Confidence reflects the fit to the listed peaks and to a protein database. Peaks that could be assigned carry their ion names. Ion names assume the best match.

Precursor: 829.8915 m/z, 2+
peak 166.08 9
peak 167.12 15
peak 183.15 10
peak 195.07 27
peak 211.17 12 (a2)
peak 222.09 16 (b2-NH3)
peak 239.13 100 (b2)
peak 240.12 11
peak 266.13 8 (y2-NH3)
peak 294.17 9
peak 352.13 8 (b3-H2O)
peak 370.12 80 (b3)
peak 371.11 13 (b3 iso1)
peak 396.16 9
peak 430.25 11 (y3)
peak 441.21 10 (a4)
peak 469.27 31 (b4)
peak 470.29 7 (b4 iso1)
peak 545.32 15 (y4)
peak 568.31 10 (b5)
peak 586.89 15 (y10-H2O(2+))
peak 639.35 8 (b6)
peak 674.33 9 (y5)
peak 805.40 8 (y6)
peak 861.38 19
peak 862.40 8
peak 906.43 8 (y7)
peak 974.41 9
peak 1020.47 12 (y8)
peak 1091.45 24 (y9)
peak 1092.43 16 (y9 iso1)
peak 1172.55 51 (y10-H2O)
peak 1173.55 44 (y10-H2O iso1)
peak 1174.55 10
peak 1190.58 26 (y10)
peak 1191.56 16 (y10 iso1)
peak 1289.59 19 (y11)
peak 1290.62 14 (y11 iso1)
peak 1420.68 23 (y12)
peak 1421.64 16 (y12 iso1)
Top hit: THMVVANTMEDFQK[+8.0142]
ID confidence: 0.99
Other candidates: none close
Molecular formula: C64[13C]6H111N17[15N]2O23S2; Theoretical neutral mass: 1657.7684 Da; Explained intensity: 82%; Cleavages seen: 10 of 13; Source protein: Bifunctional glutamate/proline--tRNA ligase (EPRS1, P07814); Position in protein: 1422-1435; Species: Homo sapiens; Observed mass: 1657.768 Da

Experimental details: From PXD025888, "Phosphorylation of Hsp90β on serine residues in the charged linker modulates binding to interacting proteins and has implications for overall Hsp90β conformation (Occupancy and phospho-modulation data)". The sample comes from Homo sapiens. The mass spectrometer was Orbitrap Fusion. Expect fragment mass errors of up to 0.5 m/z.